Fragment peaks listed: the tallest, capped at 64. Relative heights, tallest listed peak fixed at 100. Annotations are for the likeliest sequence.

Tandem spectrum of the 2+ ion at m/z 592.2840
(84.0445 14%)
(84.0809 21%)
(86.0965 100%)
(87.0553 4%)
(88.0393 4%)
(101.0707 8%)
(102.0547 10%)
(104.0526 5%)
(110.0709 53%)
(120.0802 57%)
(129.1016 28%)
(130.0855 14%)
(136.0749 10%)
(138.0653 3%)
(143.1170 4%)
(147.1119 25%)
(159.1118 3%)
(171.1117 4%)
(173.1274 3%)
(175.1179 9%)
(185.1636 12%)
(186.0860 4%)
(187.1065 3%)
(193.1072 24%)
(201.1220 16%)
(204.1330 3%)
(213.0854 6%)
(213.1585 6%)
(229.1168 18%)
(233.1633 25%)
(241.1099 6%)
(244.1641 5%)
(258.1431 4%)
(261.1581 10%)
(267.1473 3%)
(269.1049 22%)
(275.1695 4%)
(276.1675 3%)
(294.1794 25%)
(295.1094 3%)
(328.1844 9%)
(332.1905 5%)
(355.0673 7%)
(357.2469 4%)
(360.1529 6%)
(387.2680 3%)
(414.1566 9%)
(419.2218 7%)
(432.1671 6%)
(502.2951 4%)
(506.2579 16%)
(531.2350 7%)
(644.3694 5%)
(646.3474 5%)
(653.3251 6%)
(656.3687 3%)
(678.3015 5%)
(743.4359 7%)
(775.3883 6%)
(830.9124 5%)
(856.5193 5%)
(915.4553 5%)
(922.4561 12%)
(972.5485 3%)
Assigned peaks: 147.1119: y1 +K | 294.1794: y2 +F | 506.2579: y4 +PD | 653.3251: y5 +F | 915.4553: y7 +YV | 269.1049: b2 +HM | 432.1671: b3 +Y | 531.2350: b4 +V | 678.3015: b5 +F | 129.1016: y1-H2O | 130.0855: y1-NH3 | 276.1675: y2-H2O | 414.1566: b3-H2O | 241.1099: a2 | 360.1529: FPD internal | 84.0809: Imm-K-NH3 | 88.0393: Imm-D | 104.0526: Imm-M | 110.0709: Imm-H | 120.0802: Imm-F | 136.0749: Imm-Y
Sequence: HMYVFPDFK (prob. 0.99)
PTMs: none
Elemental formula: C58H78N12O13S
Calculated mass: 1182.5532 Da
Error: +0.2 ppm
Matched intensity: 45%
Cleavages seen: 6 of 8
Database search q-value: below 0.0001
Protein match: Endoplasmic reticulum protein 44 (ERP44, A0A671UG09)
Location: 329-337
Protein's organism: Sparus aurata

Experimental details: The sample comes from Sparus aurata. Recorded for this sample: material: skin mucus; treatment: hypoxia. Proteins were proteolysed with trypsin. MS used: Q Exactive.